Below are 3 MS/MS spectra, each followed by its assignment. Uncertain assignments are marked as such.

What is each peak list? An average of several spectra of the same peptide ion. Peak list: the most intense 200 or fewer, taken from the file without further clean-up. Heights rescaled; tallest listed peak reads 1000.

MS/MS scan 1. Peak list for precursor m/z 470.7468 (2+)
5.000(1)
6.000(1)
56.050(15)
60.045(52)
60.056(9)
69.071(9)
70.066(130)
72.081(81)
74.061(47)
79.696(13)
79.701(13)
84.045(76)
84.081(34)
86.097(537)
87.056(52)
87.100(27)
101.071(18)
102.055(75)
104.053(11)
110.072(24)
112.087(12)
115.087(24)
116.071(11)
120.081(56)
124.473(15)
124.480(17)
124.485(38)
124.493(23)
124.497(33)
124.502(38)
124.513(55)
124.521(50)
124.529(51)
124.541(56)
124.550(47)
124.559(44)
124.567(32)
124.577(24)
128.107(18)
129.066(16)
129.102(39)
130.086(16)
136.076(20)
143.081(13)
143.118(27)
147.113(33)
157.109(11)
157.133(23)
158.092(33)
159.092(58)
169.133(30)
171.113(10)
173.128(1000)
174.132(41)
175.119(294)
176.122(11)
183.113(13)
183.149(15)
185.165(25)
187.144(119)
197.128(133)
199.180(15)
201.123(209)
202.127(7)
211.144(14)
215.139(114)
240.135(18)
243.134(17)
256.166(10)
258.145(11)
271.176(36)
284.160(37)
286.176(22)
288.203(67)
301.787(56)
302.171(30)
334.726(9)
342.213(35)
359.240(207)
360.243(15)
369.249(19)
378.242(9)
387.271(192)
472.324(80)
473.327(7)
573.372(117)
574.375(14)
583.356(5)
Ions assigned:
  175.119 y1 +R
  288.203 y2 +L
  359.240 y3 +A
  201.123 b2 +SL
  157.109 y1-H2O
  158.092 y1-NH3
  271.176 y2-NH3
  342.213 y3-NH3
  378.242 y7-H3PO4++
  183.113 b2-H2O
  284.160 b3-H3PO4
  60.045 a1
  173.128 a2
  86.097 immonium L/I
  112.087 immonium R-NH3
  87.100 immonium L/I M+1
  174.132 a2 M+1
  176.122 y1 M+1
  202.127 b2 M+1
  360.243 y3 M+1
What it could be:
1) SLT[Phospho]SIALR 60%
2) SLTS[Phospho]IALR 35%
The peaks do not settle the modification site.
Taxon: Escherichia coli

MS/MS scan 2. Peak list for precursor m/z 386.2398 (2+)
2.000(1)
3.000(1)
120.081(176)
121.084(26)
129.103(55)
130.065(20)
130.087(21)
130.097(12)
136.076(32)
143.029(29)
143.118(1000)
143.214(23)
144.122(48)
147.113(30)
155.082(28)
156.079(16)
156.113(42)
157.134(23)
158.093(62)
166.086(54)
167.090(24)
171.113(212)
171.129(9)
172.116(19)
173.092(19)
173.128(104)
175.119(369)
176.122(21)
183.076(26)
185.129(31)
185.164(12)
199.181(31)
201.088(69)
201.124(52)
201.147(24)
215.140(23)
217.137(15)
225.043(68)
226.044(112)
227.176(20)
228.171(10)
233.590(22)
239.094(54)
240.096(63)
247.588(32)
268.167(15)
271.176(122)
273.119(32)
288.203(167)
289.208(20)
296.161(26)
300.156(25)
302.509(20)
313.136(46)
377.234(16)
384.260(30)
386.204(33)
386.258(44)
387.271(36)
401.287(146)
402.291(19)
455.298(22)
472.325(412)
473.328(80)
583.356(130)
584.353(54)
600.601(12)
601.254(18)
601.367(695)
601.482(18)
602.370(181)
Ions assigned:
  175.119 y1 +R
  288.203 y2 +L
  401.287 y3 +L
  472.325 y4 +A
  601.367 y5 +E
  171.113 b2 +GL
  300.156 b3 +E
  158.093 y1-NH3
  271.176 y2-NH3
  384.260 y3-NH3
  455.298 y4-NH3
  583.356 y5-H2O
  143.118 a2
  377.234 precursor-H2O++
  157.134 int AL-CO
  173.092 int EA-CO
  183.076 int EA-H2O
  185.129 int AL
  199.181 int LL-CO
  201.088 int EA
  227.176 int LL
  144.122 a2 M+1
  172.116 b2 M+1
  176.122 y1 M+1
  289.208 y2 M+1
  402.291 y3 M+1
  473.328 y4 M+1
  584.353 y5-H2O M+1
  602.370 y5 M+1
What it could be:
1) GLEALLR 99%
Modifications: none | Explained intensity: 73% | Taxon: Escherichia coli

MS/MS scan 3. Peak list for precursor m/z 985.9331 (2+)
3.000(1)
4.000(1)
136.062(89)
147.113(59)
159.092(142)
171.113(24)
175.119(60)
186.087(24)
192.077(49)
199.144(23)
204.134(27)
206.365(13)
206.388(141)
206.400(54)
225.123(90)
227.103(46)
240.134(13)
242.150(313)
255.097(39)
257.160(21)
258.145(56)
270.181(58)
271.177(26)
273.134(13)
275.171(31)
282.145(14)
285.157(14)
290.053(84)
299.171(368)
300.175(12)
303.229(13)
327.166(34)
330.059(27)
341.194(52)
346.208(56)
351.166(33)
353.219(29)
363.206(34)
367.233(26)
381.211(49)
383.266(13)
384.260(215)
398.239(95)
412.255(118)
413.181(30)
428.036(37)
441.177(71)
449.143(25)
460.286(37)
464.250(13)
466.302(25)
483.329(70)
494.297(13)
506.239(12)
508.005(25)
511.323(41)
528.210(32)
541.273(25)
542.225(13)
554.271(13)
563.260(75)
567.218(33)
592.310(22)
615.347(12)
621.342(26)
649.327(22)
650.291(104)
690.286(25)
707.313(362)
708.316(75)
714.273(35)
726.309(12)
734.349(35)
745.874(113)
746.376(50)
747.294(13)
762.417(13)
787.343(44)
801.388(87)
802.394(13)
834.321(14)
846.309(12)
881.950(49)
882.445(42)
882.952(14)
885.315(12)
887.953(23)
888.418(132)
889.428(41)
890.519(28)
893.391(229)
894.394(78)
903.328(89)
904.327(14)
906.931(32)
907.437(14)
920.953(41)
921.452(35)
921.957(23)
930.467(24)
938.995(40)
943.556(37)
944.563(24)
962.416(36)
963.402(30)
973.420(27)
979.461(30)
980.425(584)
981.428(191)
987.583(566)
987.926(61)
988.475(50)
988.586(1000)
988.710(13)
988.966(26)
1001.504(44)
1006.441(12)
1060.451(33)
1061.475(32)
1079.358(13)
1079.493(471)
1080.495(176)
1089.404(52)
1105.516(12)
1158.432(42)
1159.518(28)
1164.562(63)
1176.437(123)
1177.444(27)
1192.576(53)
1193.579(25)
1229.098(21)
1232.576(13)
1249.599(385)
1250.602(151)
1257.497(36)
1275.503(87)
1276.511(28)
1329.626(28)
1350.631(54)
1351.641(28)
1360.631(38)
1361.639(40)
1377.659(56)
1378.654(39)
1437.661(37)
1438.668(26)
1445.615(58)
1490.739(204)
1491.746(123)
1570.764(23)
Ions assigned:
  147.113 y1 +K
  204.134 y2 +G
  341.194 y3 +H
  541.273 y5 +AE
  801.388 y7 +PY
  888.418 y8 +S
  1001.504 y9 +I
  1164.562 y10 +Y
  1350.631 y12 +GE
  1437.661 y13 +S
  159.092 immonium W
  802.394 y7 M+1
  889.428 y8 M+1
  1351.641 y12 M+1
  1438.668 y13 M+1
What it could be:
1) M[Oxidation]AEWSGEYISPYAEHGK 65%
2) MAEW[Oxidation]SGEYISPYAEHGK 20%
The peaks do not settle the modification site.
Taxon: Escherichia coli

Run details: Source organism: Escherichia coli. Fragmentation method: HCD.